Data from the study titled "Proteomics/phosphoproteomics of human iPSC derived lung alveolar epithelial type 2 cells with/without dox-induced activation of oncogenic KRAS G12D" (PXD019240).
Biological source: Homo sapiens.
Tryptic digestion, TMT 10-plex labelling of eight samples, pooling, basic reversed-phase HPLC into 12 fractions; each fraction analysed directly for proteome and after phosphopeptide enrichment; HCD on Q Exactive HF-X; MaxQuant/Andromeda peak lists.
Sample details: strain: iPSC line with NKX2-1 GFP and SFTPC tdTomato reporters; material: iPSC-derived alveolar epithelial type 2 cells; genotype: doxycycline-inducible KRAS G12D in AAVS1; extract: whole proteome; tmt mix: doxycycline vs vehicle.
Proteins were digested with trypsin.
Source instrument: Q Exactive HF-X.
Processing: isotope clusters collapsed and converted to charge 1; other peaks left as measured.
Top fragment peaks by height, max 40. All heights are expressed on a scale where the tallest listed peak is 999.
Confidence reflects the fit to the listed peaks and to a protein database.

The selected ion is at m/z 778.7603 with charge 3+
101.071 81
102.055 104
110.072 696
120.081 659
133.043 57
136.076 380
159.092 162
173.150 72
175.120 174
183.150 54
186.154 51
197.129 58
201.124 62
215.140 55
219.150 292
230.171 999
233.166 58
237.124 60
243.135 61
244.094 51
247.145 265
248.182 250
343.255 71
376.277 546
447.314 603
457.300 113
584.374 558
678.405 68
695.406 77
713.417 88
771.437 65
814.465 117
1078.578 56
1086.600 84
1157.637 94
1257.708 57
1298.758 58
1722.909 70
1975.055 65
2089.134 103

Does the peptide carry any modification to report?
Yes. The peptide carries the following: a TMT 6/10/11-plex tag on K18.

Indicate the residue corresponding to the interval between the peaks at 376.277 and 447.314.
The gap equals 71.037 and corresponds to alanine (A), which has a residue mass of 71.037.

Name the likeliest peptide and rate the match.
VFLENVIRDAVTYTEHAK(tmt) (99%)

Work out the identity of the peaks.
102.055	Imm-E
110.072	Imm-H
120.081	Imm-F
136.076	Imm-Y
201.124	int VT
215.140	int LE-CO
219.150	a2
230.171	cleaved tag
243.135	int LE
244.094	int EN
247.145	b2
376.277	y1
447.314	y2
584.374	y3
695.406	y4-H2O
713.417	y4
814.465	y5
1078.578	y7
1086.600	b9
1157.637	b10
1975.055	y15